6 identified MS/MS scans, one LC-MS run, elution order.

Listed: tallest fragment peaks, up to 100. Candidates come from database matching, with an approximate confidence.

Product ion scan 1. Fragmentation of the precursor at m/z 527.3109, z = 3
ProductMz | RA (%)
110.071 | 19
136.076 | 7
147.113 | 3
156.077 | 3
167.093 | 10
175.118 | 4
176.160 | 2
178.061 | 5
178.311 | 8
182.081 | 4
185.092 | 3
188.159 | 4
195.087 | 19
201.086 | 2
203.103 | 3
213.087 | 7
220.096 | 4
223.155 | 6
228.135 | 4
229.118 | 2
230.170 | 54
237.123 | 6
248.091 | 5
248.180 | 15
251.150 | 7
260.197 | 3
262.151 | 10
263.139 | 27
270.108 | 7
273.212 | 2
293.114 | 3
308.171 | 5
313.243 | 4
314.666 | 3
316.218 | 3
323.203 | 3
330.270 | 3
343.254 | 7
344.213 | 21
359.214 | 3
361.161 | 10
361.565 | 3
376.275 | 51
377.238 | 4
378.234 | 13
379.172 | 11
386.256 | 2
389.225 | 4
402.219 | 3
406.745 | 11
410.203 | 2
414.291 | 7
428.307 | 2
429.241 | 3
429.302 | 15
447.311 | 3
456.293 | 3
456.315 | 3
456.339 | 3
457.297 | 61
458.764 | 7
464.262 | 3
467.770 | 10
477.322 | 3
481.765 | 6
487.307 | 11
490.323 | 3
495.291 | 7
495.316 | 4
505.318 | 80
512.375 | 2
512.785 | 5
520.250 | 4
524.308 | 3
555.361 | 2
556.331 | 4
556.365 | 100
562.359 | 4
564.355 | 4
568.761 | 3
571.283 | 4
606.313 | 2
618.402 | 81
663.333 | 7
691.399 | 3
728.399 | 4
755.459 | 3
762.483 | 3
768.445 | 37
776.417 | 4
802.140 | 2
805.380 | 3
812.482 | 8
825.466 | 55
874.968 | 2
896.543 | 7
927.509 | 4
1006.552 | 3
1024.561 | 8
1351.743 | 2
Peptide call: [TMT6plex]-NLVPDGHLEK[TMT6plex] 0.99
Mods: a TMT 6/10/11-plex tag on the N-terminus and a TMT 6/10/11-plex tag on K10
Protein match: Membrane-spanning 4-domains subfamily A member 10 (Ms4a10, Q99N03)
Peak identities:
mz,ion
556.365,b3
618.402,y3
505.318,y2
457.297,b2
825.466,b6
230.170,whole tag
376.275,y1
768.445,b5
344.213,b1
195.087,GH internal
110.071,immonium H
429.302,a2
378.234,y4++
406.745,y5++
487.307,y2-H2O
167.093,GH-CO internal
812.482,y5
1024.561,y7
213.087,PD internal
251.150,HL internal
270.108,PDG internal
481.765,b7++
223.155,HL-CO internal
512.785,y7++
308.171,GHL internal
520.250,PDGHL internal
927.509,y6
755.459,y4
464.262,y6++
1006.552,y7-H2O
316.218,a1
185.092,PD-CO internal

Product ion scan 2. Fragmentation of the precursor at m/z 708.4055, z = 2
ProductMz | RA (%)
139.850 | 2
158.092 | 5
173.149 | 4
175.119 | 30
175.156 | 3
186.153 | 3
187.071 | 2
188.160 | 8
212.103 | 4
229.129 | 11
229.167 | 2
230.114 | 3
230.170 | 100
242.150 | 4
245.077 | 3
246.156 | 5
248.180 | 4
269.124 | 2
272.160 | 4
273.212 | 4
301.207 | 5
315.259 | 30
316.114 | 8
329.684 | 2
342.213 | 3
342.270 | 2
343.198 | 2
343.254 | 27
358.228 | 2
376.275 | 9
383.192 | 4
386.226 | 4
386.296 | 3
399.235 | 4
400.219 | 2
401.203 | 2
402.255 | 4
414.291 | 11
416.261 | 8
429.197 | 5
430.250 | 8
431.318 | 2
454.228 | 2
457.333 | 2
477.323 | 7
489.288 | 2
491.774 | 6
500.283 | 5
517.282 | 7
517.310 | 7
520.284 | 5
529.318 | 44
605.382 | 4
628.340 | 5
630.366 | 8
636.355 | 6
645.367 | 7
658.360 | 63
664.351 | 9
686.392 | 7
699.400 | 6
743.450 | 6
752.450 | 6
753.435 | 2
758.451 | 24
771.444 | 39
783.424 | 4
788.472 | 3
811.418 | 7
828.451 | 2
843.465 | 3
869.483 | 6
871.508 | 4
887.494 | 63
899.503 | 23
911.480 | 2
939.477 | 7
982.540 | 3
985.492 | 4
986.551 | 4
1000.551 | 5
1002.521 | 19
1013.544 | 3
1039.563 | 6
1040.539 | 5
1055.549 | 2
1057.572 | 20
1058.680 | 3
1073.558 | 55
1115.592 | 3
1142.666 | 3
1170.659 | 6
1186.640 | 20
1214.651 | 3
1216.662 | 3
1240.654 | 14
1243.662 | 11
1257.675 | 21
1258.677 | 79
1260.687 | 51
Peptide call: [TMT6plex]-IADEIQTGLAR 0.99
Mods: a TMT 6/10/11-plex tag on the N-terminus
Protein match: Ornithine aminotransferase, mitochondrial (Oat, P29758)
Peak identities:
mz,ion
230.170,whole tag
887.494,y8
658.360,b4
1073.558,y10
529.318,b3
771.444,b5
175.119,y1
315.259,a1
343.254,b1
758.451,y7
899.503,b6
1057.572,b8
1002.521,y9
229.129,y2-NH3
414.291,b2
416.261,y4
630.366,a4
316.114,ADE internal
645.367,y6
517.310,y5
1039.563,b8-H2O
743.450,a5
699.400,precursor-H2O++
1170.659,b9
869.483,y8-H2O
1000.551,b7
158.092,y1-NH3
1040.539,b8-NH3
246.156,y2
429.197,ADEI internal
628.340,y6-NH3
500.283,y5-NH3
212.103,QT-H2O internal
272.160,TGL internal
871.508,a6
399.235,y4-NH3
985.492,y9-NH3
242.150,IQ internal
230.114,QT internal
982.540,b7-H2O
245.077,DE internal
1142.666,a9
342.213,y3-NH3
386.296,a2
343.198,IQT internal
187.071,AD internal
753.435,b5-H2O
400.219,IQTG internal
1055.549,y10-H2O

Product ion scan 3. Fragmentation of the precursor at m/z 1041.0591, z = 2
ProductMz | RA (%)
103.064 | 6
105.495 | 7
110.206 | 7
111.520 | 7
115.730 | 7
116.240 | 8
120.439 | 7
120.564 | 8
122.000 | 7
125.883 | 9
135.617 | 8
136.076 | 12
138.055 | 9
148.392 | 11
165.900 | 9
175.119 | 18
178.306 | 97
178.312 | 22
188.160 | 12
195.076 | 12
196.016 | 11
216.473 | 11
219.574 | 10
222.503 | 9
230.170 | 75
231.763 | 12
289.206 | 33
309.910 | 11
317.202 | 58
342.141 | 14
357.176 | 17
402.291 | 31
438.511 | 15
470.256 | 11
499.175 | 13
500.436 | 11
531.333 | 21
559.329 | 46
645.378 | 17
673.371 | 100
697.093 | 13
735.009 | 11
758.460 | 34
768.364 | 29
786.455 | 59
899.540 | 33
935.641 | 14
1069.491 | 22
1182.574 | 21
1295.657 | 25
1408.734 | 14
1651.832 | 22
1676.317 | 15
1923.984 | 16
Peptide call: [TMT6plex]-SIENILLTAEYQTSNR 0.99
Mods: a TMT 6/10/11-plex tag on the N-terminus
Protein match: Sucrase-isomaltase, intestinal (Mgam, A0A571BF69)
Peak identities:
mz,ion
673.371,b4
230.170,whole tag
786.455,b5
317.202,b1
559.329,b3
758.460,a5
289.206,a1
899.540,b6
402.291,a2
768.364,y6
1295.657,y11
1069.491,y9
1651.832,y14
1182.574,y10
531.333,a3
175.119,y1
357.176,IEN internal
645.378,a4
1408.734,y12
136.076,immonium Y

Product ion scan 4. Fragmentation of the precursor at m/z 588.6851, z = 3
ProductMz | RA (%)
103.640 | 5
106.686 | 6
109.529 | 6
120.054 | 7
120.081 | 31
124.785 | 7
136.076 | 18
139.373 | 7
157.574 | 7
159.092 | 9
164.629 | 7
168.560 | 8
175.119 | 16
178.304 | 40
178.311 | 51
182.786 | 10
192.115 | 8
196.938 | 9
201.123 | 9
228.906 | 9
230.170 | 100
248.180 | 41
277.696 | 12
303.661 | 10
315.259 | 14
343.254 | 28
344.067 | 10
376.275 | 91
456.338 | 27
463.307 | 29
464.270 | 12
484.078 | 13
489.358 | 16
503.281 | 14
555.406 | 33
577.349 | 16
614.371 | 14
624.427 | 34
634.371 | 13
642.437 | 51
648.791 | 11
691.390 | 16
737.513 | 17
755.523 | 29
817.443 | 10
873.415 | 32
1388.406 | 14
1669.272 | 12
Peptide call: [TMT6plex]-ILVSLFGNGGNSK[TMT6plex] 0.99
Mods: a TMT 6/10/11-plex tag on the N-terminus and a TMT 6/10/11-plex tag on K13
Protein match: Pancreatic triacylglycerol lipase (Pnlip, Q6P8U6)
Peak identities:
mz,ion
230.170,whole tag
376.275,y1
642.437,b4
624.427,b4-H2O
555.406,b3
120.081,immonium F
463.307,y2
755.523,b5
343.254,b1
456.338,b2
737.513,b5-H2O
691.390,y5
577.349,y3
315.259,a1
634.371,y4
201.123,SL internal

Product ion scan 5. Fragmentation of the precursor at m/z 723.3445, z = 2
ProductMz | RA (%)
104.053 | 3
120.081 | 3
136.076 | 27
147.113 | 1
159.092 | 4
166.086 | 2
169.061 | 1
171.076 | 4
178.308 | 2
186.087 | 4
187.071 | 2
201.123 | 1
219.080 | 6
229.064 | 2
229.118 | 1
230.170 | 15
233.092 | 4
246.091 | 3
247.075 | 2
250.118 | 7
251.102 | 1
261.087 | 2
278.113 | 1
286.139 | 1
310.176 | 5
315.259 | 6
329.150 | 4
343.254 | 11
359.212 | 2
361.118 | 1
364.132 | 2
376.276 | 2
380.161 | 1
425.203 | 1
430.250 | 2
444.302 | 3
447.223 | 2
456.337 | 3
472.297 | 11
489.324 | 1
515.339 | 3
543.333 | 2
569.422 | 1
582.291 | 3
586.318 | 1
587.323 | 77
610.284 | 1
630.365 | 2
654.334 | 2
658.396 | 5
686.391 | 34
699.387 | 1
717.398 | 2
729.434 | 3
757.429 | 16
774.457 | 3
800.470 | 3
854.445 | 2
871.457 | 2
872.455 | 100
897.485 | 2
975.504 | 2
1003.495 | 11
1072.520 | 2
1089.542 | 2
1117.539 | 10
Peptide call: [TMT6plex]-LEDVADMNYF 0.99
Mods: a TMT 6/10/11-plex tag on the N-terminus
Protein match: Long-chain-fatty-acid--CoA ligase 5 (Acsl5, Q8JZR0)
Peak identities:
mz,ion
872.455,b6
587.323,b3
686.391,b4
136.076,immonium Y
757.429,b5
230.170,whole tag
472.297,b2
343.254,b1
1003.495,b7
1117.539,b8
250.118,NY-CO internal
219.080,DM-CO internal
315.259,a1
658.396,a4
329.150,y2
120.081,immonium F
729.434,a5
246.091,MN internal
444.302,a2
104.053,immonium M
166.086,y1
187.071,AD internal
975.504,a7
1089.542,a8
247.075,DM internal
854.445,b6-H2O
278.113,NY internal
361.118,DMN internal
286.139,DVA internal

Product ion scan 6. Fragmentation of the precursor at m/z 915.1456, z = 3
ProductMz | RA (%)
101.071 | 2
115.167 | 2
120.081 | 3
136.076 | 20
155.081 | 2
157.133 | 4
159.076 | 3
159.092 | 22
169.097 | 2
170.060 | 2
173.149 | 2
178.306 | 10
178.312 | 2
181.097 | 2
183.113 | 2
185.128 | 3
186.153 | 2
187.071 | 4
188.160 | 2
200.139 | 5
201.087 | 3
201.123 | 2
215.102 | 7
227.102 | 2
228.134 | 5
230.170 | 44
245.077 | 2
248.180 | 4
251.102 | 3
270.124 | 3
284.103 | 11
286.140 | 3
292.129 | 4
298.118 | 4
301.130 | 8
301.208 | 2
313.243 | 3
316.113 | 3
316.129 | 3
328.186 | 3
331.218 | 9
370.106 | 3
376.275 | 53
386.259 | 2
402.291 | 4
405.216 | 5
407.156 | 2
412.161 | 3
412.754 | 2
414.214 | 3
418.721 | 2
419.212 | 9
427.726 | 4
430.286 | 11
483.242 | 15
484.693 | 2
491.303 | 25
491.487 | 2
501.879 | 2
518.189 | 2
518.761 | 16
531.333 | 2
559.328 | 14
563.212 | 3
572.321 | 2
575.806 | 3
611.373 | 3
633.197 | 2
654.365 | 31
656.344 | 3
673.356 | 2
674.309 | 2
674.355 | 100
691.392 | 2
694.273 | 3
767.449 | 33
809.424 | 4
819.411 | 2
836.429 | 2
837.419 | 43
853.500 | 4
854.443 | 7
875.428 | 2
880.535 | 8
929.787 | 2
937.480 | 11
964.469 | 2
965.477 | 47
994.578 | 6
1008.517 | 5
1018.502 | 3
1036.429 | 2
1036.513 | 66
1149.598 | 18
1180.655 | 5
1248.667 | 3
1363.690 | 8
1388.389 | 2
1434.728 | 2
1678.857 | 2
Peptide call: [TMT6plex]-TVEDYQAIVDAEWNILYDK[TMT6plex] 0.99
Mods: a TMT 6/10/11-plex tag on the N-terminus and a TMT 6/10/11-plex tag on K19
Protein match: T-complex protein 1 subunit eta (Cct7, P80313)
Peak identities:
mz,ion
674.355,b4
1036.513,b7
376.275,y1
965.477,b6
230.170,whole tag
837.419,b5
767.449,y4
654.365,y3
491.303,y2
159.092,immonium W
136.076,immonium Y
1149.598,b8
559.328,b3
937.480,a6
430.286,b2
331.218,b1
1363.690,b10
880.535,y5
301.130,WN internal
215.102,VD internal
994.578,y6
1008.517,a7
200.139,NI-CO internal
228.134,NI internal
1180.655,y7
292.129,YQ internal
157.133,AI-CO internal
187.071,DA internal
298.118,EW-H2O internal
809.424,a5
402.291,a2
286.140,VDA internal
201.087,AE internal
316.129,EW internal
316.113,DAE internal
1018.502,b7-H2O
159.076,DA-CO internal
414.214,WNI internal
656.344,b4-H2O
1248.667,b9
328.186,IVD internal
185.128,AI internal
1434.728,b11
407.156,DYQ internal
531.333,a3
819.411,b5-H2O
245.077,ED internal
101.071,immonium Q

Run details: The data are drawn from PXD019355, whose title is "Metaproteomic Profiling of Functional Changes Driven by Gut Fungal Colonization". Material from Mus musculus was analysed. Jejunal tissue lysed by bead-beating, trypsin digested, TMT 6-plex labelled, C18 nanoLC 120 min gradient, Orbitrap Fusion Lumos with MS2 and MS3 (SPS) acquisition. The peptides result from digestion with trypsin. Note that the data were acquired on Orbitrap Fusion Lumos with HCD fragmentation.